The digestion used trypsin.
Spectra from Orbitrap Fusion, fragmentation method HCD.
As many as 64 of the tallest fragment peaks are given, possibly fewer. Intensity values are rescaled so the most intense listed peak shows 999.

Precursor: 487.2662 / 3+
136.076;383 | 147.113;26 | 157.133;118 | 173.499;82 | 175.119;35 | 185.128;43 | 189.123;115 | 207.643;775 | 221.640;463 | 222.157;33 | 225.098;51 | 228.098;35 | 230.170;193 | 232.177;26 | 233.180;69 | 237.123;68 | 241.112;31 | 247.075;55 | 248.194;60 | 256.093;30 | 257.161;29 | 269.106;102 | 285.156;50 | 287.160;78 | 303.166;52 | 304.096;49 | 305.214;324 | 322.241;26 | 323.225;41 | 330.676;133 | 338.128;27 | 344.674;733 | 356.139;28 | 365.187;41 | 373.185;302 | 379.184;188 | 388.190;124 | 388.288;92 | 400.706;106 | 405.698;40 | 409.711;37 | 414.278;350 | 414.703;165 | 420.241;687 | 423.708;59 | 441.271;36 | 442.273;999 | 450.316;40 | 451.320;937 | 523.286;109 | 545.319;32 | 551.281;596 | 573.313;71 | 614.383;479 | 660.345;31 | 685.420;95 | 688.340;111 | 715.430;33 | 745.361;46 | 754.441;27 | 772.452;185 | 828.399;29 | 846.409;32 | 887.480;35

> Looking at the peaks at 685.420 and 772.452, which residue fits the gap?
They sit 87.032 apart, and that matches serine (S) (residue mass 87.032).

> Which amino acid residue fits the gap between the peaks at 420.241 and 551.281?
The spacing comes out at 131.040. That corresponds to methionine (M), residue mass 131.040.

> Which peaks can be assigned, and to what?
451.320 → y1 +K(+304.21)
614.383 → y2 +Y
685.420 → y3 +A
772.452 → y4 +S
420.241 → b1 +(+304.21)-D
551.281 → b2 +M
688.340 → b3 +H
344.674 → b3^2
388.190 → b4^2 +S
846.409 → b5 +A
423.708 → b5^2
754.441 → y4-18
379.184 → b4-18^2
828.399 → b5-18
414.703 → b5-18^2
523.286 → a2
660.345 → a3
225.098 → internal HS
241.112 → internal MH-28
269.106 → internal MH
338.128 → internal MHS-18
356.139 → internal MHS
136.076 → Imm-Y
305.214 → cleaved tag

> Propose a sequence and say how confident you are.
(+304.21)-DMHSAYK(+304.21) (near certain)

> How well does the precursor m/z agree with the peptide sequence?
The calculated m/z is 487.2668, so the error is -1.3 ppm.